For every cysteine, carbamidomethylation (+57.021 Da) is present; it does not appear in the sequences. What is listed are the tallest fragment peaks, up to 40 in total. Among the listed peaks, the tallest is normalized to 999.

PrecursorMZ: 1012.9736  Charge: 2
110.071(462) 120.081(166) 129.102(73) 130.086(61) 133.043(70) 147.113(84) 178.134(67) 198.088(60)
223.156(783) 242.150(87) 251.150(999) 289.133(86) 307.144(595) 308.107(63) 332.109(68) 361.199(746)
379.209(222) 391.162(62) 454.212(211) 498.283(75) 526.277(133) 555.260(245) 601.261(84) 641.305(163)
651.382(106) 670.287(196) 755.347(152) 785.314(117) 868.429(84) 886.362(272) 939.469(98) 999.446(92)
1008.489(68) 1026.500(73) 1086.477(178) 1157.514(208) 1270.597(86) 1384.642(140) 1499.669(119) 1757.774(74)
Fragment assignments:
* 251.150 = b2
* 223.156 = a2
* 361.199 = b3-18
* 307.144 = y2
* 110.071 = immonium H
* 886.362 = y7
* 555.260 = y4
* 379.209 = b3
* 454.212 = y3
* 1157.514 = y10
* 670.287 = y5
* 1086.477 = y9
* 120.081 = immonium F
* 641.305 = b5
* 755.347 = b6
* 1384.642 = y12
* 526.277 = b4
* 1499.669 = y13
* 785.314 = y6
* 939.469 = b8
* 999.446 = y8
* 242.150 = internal LQ
* 1270.597 = y11
* 289.133 = y2-18
* 147.113 = y1
* 868.429 = b7
* 498.283 = a4
* 1757.774 = y15-17
* 129.102 = y1-18
* 1026.500 = b9
* 133.043 = immonium C(cam)
* 1008.489 = b9-18
* 332.109 = internal TDD
* 308.107 = internal FC
* 391.162 = internal QFN(deam)
* 130.086 = y1-17
Candidate sequences:
#1 HLQFN(deam)NIASITDDTFCK [0.99]
Mods: deamidation on N5 | Formula: C88H133N23O30S | Precursor error: +0.8 ppm | Observed mass: 2023.933 Da

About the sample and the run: Sample species: Homo sapiens. Sample details: clinical group: histologically normal; time: fetal; material: placenta; extract: basic reversed-phase peptide fractionation; method: basic reversed-phase fractionation, LTQ Orbitrap Elite; fraction: 23. The technique used to fragment the peptides was HCD.